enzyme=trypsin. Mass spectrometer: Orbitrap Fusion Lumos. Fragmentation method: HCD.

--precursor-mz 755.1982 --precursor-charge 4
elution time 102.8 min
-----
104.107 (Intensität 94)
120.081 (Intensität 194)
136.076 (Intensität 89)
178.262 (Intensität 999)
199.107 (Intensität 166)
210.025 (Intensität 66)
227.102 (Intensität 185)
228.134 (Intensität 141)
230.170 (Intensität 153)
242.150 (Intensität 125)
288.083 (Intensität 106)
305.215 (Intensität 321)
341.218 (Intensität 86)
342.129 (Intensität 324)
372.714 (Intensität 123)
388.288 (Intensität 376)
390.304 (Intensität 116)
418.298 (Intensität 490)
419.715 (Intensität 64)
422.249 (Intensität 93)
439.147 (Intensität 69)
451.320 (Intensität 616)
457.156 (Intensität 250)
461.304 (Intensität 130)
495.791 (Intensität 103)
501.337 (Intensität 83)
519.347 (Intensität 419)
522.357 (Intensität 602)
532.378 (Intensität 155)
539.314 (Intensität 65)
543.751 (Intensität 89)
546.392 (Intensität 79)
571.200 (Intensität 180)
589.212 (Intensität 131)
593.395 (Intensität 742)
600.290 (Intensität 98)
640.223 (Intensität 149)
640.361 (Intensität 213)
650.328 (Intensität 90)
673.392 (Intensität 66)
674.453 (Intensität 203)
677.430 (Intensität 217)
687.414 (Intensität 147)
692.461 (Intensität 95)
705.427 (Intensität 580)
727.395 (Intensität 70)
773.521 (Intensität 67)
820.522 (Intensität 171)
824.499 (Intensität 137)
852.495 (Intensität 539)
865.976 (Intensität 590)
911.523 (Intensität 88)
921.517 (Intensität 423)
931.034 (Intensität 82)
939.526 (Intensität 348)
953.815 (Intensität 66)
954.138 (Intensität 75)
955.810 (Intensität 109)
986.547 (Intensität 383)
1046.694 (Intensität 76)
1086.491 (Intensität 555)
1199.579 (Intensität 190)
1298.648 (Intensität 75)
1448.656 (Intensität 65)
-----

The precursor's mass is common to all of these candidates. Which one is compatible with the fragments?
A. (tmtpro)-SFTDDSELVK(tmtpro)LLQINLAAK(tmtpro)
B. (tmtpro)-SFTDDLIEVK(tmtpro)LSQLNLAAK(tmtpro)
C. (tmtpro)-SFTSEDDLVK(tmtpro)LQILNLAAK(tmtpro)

C

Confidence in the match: 0.99
Peak annotations: 593.40 (y_3); 451.32 (y_1); 522.36 (y_2); 865.98 (b_10 2+); 1086.49 (b_7); 986.55 (b_12 2+); 305.22 (whole tag); 640.36 (b_3); 674.45 (int(K(tmtpro)LQ)); 120.08 (Imm-F); 1199.58 (b_8); 820.52 (y_5); 341.22 (int(ILN)); 1046.69 (y_7); 1298.65 (b_9); 727.40 (b_4); 773.52 (int(VK(tmtpro)LQ)); 539.31 (b_2)